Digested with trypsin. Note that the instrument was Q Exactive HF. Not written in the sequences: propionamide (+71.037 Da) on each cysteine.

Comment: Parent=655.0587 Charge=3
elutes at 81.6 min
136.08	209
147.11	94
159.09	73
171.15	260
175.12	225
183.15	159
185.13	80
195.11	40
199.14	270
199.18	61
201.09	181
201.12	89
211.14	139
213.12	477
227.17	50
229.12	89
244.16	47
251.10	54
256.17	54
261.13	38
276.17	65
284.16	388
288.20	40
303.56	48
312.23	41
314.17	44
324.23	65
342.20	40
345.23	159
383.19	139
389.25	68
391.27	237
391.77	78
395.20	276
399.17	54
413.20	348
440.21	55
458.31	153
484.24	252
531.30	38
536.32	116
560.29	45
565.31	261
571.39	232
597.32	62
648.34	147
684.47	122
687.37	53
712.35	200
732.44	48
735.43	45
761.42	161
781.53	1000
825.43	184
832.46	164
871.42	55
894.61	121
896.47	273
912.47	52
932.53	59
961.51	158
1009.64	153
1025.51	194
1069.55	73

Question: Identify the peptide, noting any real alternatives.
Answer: VVLSSGSGPGLDLPLILGLR (prob. 99%)

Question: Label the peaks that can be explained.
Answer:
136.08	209 none
147.11	94 none
159.09	73 none
171.15	260 a2
175.12	225 y1
183.15	159 none
185.13	80 none
195.11	40 none
199.14	270 b2
199.18	61 none
201.09	181 none
201.12	89 none
211.14	139 none
213.12	477 none
227.17	50 none
229.12	89 none
244.16	47 none
251.10	54 none
256.17	54 none
261.13	38 none
276.17	65 none
284.16	388 none
288.20	40 y2
303.56	48 none
312.23	41 b3
314.17	44 none
324.23	65 int. LPL
342.20	40 int. LDL
345.23	159 y3
383.19	139 int. PGLD
389.25	68 none
391.27	237 y7^2
391.77	78 none
395.20	276 none
399.17	54 none
413.20	348 none
440.21	55 none
458.31	153 y4
484.24	252 none
531.30	38 none
536.32	116 none
560.29	45 none
565.31	261 none
571.39	232 y5
597.32	62 none
648.34	147 none
684.47	122 y6
687.37	53 b8
712.35	200 none
732.44	48 none
735.43	45 none
761.42	161 none
781.53	1000 y7
825.43	184 none
832.46	164 none
871.42	55 none
894.61	121 y8
896.47	273 none
912.47	52 none
932.53	59 y19^2
961.51	158 none
1009.64	153 y9
1025.51	194 none
1069.55	73 b12

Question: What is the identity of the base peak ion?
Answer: For m/z 781.53, the assignment is y7: the last 7 residues (PLILGLR), charge 1+.

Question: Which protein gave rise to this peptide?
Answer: Sex hormone-binding globulin (SHBG, F6PWN7), residues 309 to 328.

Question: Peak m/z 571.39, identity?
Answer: m/z 571.39 is due to y5, that is, the last 5 residues (ILGLR), charge 1+.

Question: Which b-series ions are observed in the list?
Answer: b2, b3, b8 and b12.